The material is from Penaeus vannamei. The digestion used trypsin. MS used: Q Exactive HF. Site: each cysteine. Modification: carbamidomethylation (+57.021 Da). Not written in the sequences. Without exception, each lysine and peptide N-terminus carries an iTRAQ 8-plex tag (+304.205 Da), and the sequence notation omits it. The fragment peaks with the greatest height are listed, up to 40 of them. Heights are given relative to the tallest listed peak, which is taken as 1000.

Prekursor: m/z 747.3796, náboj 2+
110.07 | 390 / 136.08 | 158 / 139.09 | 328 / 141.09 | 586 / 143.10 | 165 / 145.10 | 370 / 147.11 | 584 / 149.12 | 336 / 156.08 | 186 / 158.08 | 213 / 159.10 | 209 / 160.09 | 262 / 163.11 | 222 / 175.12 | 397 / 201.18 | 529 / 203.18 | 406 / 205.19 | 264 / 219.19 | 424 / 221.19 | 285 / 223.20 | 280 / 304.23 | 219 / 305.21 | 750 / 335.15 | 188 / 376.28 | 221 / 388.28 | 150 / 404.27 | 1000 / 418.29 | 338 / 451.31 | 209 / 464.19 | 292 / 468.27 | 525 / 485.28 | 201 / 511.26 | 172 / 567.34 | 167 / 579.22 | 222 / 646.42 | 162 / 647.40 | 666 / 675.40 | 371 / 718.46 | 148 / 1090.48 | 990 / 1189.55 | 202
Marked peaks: 175.12 (y1), 335.15 (y2), 464.19 (y3), 579.22 (y4), 1090.48 (y9), 404.27 (b1), 376.28 (a1)
Ranked matches: {"VPIVSDDECR": "99%"}
Elemental formula: C55[13C]7H104N17[15N]O22S
Precursor mass error: -3.5 ppm
Explained intensity: 24%
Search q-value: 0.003
Precursor neutral mass: 1492.745 Da
Residues whose order the peaks leave open: P2-D6